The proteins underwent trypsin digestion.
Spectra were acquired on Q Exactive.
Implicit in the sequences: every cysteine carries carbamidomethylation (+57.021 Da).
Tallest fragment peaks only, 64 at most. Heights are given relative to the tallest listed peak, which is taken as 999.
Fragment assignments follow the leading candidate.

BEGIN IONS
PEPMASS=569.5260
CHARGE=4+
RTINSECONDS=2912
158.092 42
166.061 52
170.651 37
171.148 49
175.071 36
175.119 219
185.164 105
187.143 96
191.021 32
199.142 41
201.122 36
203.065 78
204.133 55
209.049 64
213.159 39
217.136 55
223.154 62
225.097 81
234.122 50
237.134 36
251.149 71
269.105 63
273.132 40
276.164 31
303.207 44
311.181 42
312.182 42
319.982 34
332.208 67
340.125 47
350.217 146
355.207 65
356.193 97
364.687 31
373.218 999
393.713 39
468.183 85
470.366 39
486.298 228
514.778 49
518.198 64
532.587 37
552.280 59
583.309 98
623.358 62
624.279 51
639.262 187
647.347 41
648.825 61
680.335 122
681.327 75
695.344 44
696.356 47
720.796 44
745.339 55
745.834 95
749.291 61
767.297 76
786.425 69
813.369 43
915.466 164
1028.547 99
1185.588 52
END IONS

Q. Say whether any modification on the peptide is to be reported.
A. No, none to report.

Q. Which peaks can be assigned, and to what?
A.
- 158.092: y(1)-NH3
- 175.071: internal-SD-CO
- 175.119: y(1)
- 185.164: a(2)
- 203.065: internal-SD
- 213.159: b(2)
- 223.154: internal-HL-CO
- 225.097: internal-HS
- 237.134: internal-VH
- 251.149: internal-HL
- 269.105: internal-MH
- 276.164: y(2)
- 312.182: y(5)(2+)
- 332.208: b(3)-H2O
- 340.125: internal-HSD
- 350.217: b(3)
- 355.207: y(3)-H2O
- 356.193: y(3)-NH3
- 373.218: y(3)
- 393.713: y(6)(2+)
- 486.298: y(4)
- 514.778: y(8)(2+)
- 532.587: y(13)(3+)
- 552.280: b(5)
- 583.309: y(9)(2+)
- 623.358: y(5)
- 624.279: b(12)(2+)
- 648.825: y(10)(2+)
- 680.335: b(7)
- 745.339: b(14)(2+)
- 786.425: y(6)
- 915.466: y(7)
- 1028.547: y(8)

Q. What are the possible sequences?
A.
  LVHSDAGPSDMHLEYHIPTR 99%

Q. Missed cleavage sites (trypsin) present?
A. It has none.

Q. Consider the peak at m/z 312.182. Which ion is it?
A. m/z 312.182: y(5)(2+), the last 5 residues (HIPTR), charge 2+.

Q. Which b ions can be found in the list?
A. b2, b3, b5, b7, b12 and b14.

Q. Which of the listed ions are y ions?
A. y1, y2, y3, y4, y5, y6, y7, y8, y9, y10 and y13.